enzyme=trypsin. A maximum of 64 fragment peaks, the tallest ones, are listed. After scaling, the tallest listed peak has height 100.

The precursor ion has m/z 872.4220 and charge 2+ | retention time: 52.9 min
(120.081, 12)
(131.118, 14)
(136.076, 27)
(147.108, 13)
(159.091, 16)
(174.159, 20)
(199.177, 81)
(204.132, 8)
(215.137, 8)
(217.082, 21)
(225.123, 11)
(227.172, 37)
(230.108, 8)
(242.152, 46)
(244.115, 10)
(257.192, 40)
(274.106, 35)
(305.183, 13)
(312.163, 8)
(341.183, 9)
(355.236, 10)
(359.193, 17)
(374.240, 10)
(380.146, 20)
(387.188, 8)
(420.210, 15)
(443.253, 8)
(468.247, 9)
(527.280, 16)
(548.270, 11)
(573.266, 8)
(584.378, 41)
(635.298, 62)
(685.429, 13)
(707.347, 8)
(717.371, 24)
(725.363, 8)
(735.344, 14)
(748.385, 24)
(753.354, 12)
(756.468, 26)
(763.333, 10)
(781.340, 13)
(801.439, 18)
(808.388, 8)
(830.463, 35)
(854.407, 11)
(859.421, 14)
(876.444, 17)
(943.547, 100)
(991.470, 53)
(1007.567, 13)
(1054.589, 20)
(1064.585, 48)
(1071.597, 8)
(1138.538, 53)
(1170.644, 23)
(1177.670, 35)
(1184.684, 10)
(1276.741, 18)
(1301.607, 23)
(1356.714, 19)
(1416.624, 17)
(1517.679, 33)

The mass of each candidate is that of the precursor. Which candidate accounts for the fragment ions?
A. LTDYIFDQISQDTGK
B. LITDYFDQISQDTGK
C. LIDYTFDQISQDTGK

Answer: B, LITDYFDQISQDTGK.

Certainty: firm, 99%
Matched peaks:
ion	m/z
imm. F	120.081
imm. Y	136.076
y2+	204.132
b2+	227.172
int. DTG	274.106
y3+	305.183
int. TDY	380.146
y4+	420.210
b4+	443.253
y5+	548.270
y6+	635.298
y7+	748.385
y8-NH3+	859.421
y8+	876.444
y9+	991.470
y10+	1138.538
y11+	1301.607
y12+	1416.624
y13+	1517.679